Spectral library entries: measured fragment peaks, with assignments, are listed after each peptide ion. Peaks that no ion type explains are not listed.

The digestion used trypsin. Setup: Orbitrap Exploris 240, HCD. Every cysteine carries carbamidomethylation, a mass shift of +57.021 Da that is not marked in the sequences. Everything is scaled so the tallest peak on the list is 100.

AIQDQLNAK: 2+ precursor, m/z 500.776
#1 129.102 42 y1-H2O+
#2 130.086 18 y1-NH3+
#3 147.114 23 y1+
#4 157.134 100 a2+
#5 185.128 40 b2+
#6 218.150 12 y2+
#7 315.168 10 y3-NH3+
#8 332.193 16 y3+
#9 399.708 8 y7-H2O++
#10 688.362 25 y6+
#11 798.410 10 y7-H2O+
#12 799.399 18 y7-NH3+
#13 816.422 32 y7+
Confidence: 99%

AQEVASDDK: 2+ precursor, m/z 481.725
#1 129.102 37 y1-H2O+
#2 147.114 28 y1+
#3 183.077 51 b2-NH3+
#4 200.103 100 b2+
#5 262.139 62 y2+
#6 464.199 51 y4+
#7 535.236 78 y5+
#8 634.303 52 y6+
#9 763.348 64 y7+
Confidence: 99%